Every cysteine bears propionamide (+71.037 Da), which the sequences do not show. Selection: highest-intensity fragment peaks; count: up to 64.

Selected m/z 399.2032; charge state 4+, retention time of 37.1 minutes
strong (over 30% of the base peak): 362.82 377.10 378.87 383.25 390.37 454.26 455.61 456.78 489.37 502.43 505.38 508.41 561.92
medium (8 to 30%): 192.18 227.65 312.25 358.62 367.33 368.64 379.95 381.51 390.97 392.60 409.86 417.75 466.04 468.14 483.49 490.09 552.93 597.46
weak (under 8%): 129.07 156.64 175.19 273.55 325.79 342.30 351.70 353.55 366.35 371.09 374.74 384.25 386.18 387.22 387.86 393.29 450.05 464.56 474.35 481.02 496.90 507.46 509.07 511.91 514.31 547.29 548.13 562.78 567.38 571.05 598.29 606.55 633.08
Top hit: AGTNM(+15.99)ERPGPLAAHR
Reliability: almost certain, 98%
Theoretical neutral mass: 1592.7842 Da | Precursor error: -0.3 ppm | Intensity explained: 33% | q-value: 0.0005 | Source protein: D-proline reductase proprotein prdA (prdA, Q17ZY9) | Protein's organism: Clostridioides difficile | Neutral mass: 1592.784 Da | Residues the ladder does not order: E6-R7, P8-G9
Marked peaks:
m/z 129.07: b2
m/z 175.19: y1
m/z 192.18: y3^2
m/z 227.65: y4^2
m/z 312.25: y2
m/z 368.64: y10^3
m/z 383.25: y3
m/z 384.25: y3+i
m/z 409.86: y8^2
m/z 417.75: y11^3
m/z 454.26: y4
m/z 455.61: y12^3
m/z 466.04: b9^2
m/z 489.37: y13^3
m/z 508.41: y14^3
m/z 514.31: b10^2
m/z 567.38: y5
m/z 597.46: b12-H2O^2

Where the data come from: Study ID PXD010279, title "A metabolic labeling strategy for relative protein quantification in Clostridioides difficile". Species sampled: Clostridioides difficile 630. The digest was prepared with trypsin. MS2 spectra: CID, acquired on LTQ Orbitrap Velos. MS2 resolution: low (0.5 m/z tolerance).